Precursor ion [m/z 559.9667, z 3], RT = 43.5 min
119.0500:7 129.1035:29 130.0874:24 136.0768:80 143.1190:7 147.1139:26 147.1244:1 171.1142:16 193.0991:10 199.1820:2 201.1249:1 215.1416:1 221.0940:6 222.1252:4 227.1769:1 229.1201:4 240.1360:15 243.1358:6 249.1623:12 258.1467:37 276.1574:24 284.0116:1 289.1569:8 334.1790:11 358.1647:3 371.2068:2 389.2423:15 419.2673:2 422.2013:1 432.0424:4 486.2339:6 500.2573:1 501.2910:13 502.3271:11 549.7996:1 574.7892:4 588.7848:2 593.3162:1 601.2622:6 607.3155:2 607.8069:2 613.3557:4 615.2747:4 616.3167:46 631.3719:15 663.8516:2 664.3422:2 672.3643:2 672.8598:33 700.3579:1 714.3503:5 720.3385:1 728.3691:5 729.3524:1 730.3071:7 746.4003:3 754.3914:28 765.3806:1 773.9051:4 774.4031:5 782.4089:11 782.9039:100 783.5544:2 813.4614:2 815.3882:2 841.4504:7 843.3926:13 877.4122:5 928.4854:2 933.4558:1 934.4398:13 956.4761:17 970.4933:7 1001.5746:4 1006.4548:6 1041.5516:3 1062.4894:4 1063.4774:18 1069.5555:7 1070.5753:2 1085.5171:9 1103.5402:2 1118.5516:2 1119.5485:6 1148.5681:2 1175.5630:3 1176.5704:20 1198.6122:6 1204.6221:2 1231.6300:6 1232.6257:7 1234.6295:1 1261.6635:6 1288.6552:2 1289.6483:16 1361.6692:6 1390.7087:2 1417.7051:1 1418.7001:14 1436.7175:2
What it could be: {"IGYLN[Deamidated]DRVDELLEK": 0.99}
Modified residues: deamidation on N5; Explained intensity: 69%; From protein: Cytosolic 5'-nucleotidase 3A (NT5C3A, Q9H0P0); Position in protein: 297-310; Organism: Homo sapiens; Neutral mass: 1676.878 Da; Order not shown by the fragments: N5-D6, R7-V8
Peaks accounted for: 129.1035 [y1-H2O] | 130.0874 [y1-NH3] | 136.0768 [imm Y] | 143.1190 [a2] | 147.1139 [y1] | 171.1142 [b2] | 193.0991 [int(GY-CO)] | 199.1820 [int(LL-CO)] | 201.1249 [int(LN[Deamidated]-CO)] | 215.1416 [int(EL-CO)] | 221.0940 [int(GY)] | 227.1769 [int(LL)] | 229.1201 [int(LN[Deamidated])] | 243.1358 [int(EL)] | 258.1467 [y2-H2O] | 276.1574 [y2] | 334.1790 [b3] | 358.1647 [int(DEL)] | 371.2068 [int(DRV)] | 389.2423 [y3] | 486.2339 [int(N[Deamidated]DRV)] | 501.2910 [y8^2+] | 502.3271 [y4] | 549.7996 [y9-H2O^2+] | 588.7848 [b10^2+] | 607.3155 [y10-H2O^2+] | 607.8069 [y10-NH3^2+] | 613.3557 [y5-H2O] | 616.3167 [y10^2+] | 631.3719 [y5] | 663.8516 [y11-H2O^2+] | 664.3422 [y11-NH3^2+] | 672.8598 [y11^2+] | 746.4003 [y6] | 754.3914 [y12^2+] | 773.9051 [y13-H2O^2+] | 774.4031 [y13-H2O^2+ isotope] | 782.9039 [y13^2+] | 1001.5746 [y8] | 1148.5681 [a10] | 1176.5704 [b10] | 1231.6300 [y10] | 1232.6257 [y10 isotope] | 1289.6483 [b11]

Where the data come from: The origin of the sample is Homo sapiens. Proteins were proteolysed with trypsin. Note that fragmentation was by HCD.